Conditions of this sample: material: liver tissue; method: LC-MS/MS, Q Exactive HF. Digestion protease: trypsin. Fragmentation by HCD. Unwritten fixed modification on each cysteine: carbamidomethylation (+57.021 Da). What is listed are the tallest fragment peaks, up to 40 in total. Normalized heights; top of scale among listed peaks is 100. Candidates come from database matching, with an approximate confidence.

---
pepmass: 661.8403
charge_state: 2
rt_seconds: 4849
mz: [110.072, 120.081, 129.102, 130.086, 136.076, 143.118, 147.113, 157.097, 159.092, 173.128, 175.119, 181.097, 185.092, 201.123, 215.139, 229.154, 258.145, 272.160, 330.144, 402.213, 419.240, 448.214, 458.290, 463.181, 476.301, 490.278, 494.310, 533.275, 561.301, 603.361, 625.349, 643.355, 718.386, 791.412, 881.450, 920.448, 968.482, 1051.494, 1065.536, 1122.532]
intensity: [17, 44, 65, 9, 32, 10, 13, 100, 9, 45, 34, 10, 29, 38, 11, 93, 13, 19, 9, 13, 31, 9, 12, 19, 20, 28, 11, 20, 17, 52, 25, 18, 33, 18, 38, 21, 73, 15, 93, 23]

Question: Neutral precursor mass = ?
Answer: It comes to 1321.666 Da, via (m/z − 1.00728) × 2.

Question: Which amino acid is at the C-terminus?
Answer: R, that is, arginine.

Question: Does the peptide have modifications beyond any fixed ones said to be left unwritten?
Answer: Yes. Modification(s): carbamylation on the N-terminus.

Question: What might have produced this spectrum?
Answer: [+43.0058]-LTPSYDLAPFR
Estimated confidence: 99%

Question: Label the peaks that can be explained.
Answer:
120.081,imm. F
129.102,a1
136.076,imm. Y
157.097,b1
175.119,y1
185.092,int(PS)
258.145,b2
402.213,y3-NH3
419.240,y3
463.181,int(PSYD)
490.278,y4
533.275,y9²⁺
603.361,y5
718.386,y6
881.450,y7
968.482,y8
1065.536,y9

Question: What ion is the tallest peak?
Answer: The ion b1 accounts for m/z 157.097: the first residue (L), charge 1+.